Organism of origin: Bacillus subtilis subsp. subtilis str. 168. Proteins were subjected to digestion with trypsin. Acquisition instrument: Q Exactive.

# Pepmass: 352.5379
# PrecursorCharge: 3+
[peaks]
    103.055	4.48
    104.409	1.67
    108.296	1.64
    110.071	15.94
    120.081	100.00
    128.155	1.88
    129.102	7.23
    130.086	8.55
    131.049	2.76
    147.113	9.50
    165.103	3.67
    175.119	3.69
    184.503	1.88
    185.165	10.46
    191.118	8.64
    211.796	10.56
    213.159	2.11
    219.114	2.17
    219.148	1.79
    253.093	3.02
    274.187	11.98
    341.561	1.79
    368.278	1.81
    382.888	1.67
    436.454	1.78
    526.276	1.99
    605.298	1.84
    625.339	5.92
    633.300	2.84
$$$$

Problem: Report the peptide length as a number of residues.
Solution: Peptide length = 9 residues.

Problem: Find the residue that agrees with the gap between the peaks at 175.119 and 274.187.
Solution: The match is valine (V): gap 99.068, residue mass 99.068.

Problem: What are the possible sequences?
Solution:
  AFVIVHDVR, secure, 98%

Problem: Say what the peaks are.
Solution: 110.071 -> immonium H | 120.081 -> immonium F | 175.119 -> y1 | 185.165 -> internal VI-CO | 191.118 -> a2 | 213.159 -> internal VI | 219.114 -> b2 | 253.093 -> internal HD | 274.187 -> y2 | 526.276 -> y4 | 625.339 -> y5